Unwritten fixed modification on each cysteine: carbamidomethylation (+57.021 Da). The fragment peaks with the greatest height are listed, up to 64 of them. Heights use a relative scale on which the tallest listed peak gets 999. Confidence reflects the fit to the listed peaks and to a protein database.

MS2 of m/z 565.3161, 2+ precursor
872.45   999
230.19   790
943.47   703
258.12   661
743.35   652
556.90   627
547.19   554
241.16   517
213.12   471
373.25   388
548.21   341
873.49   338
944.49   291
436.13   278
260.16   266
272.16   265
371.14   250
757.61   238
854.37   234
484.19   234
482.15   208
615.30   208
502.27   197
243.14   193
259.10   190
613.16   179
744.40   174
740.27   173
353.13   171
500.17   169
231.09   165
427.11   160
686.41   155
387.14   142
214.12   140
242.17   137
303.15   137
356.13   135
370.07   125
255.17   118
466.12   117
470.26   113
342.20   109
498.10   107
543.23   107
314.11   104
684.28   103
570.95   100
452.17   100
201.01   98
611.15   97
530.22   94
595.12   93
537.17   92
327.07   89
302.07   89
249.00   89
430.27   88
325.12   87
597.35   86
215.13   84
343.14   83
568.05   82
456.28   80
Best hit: WAEGALELIK
Probability correct: 0.99
Mods: none | Chemical formula: C53H84N12O15 | Monoisotopic mass: 1128.6179 Da | Mass error: -0.2 ppm | Bond coverage: 8 of 9 | From protein: Uncharacterized protein YppE (yppE, P50833) | Species: Bacillus subtilis | Neutral mass: 1128.618 Da | Stretches of unproven order: I9-K10
Assignments: 230.19 (a(2)), 243.14 (y(2)-NH3), 258.12 (b(2)), 260.16 (y(2)), 373.25 (y(3)), 387.14 (b(3)), 502.27 (y(4)), 597.35 (y(5)-H2O), 615.30 (y(5)), 686.41 (y(6)), 743.35 (y(7)), 744.40 (y(7) 13C), 872.45 (y(8)), 873.49 (y(8) 13C), 943.47 (y(9)), 944.49 (y(9) 13C)

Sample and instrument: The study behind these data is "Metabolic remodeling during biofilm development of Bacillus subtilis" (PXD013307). The sample was sourced from Bacillus subtilis subsp. subtilis NCIB 3610 = ATCC 6051 = DSM 10. The sample: strain: NCIB 3610; material: pellicle biofilm cells; time: 28 h. Digestion was done with trypsin. Precursor fragmentation: HCD. Expect fragment mass errors of up to 0.5 m/z.